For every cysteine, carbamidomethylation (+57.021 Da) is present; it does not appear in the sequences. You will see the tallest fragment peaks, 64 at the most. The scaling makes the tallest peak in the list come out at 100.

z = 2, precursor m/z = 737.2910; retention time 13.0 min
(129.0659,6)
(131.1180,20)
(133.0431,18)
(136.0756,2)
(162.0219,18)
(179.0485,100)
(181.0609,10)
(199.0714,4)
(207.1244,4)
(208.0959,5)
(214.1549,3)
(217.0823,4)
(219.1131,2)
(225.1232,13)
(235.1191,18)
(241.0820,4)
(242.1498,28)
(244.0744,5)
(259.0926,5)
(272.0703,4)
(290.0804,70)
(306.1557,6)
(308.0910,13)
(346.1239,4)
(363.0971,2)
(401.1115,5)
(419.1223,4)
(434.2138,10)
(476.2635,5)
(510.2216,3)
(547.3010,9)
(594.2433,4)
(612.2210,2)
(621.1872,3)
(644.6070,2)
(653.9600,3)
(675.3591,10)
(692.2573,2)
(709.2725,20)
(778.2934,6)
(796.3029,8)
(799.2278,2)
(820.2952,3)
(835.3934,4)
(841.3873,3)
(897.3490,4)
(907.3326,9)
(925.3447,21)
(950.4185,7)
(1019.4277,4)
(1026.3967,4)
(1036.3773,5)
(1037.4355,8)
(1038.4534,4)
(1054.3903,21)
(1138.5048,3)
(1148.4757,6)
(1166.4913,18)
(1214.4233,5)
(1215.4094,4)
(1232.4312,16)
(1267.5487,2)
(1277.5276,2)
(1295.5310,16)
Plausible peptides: {"LQPHAQCDSEEC": 0.99}
Molecular formula: C57H88N18O24S2; Theoretical neutral mass: 1472.5660 Da; Matched intensity: 72%; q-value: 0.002; Peptide ends: one end was not made by the enzyme; Residues the ladder does not order: L1-Q2, P3-H4
Marked peaks: 133.0431 (immonium C(cam)) | 179.0485 (y1) | 199.0714 (int. SE-H2O) | 207.1244 (int. PH-CO) | 214.1549 (a2) | 217.0823 (int. SE) | 225.1232 (b2-NH3) | 235.1191 (int. PH) | 241.0820 (int. EE-H2O) | 242.1498 (b2) | 259.0926 (int. EE) | 290.0804 (y2-H2O) | 306.1557 (int. PHA) | 308.0910 (y2) | 346.1239 (int. SEE) | 363.0971 (int. CDS) | 419.1223 (y3-H2O) | 434.2138 (int. QPHA) | 476.2635 (b4) | 510.2216 (b9-H2O(2+)) | 547.3010 (b5) | 594.2433 (int. PHAQC) | 621.1872 (y5-H2O) | 675.3591 (b6) | 709.2725 (int. PHAQCD) | 799.2278 (y6) | 835.3934 (b7) | 950.4185 (b8) | 1019.4277 (b9-H2O) | 1037.4355 (b9) | 1148.4757 (b10-H2O) | 1166.4913 (b10) | 1214.4233 (y10-H2O) | 1215.4094 (y10-NH3) | 1232.4312 (y10) | 1277.5276 (b11-H2O) | 1295.5310 (b11)

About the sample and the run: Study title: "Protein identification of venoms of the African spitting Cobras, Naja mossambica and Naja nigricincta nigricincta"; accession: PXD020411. Organisms in this study: Naja mossambica and Naja nigricincta nigricincta. The digest was prepared with trypsin.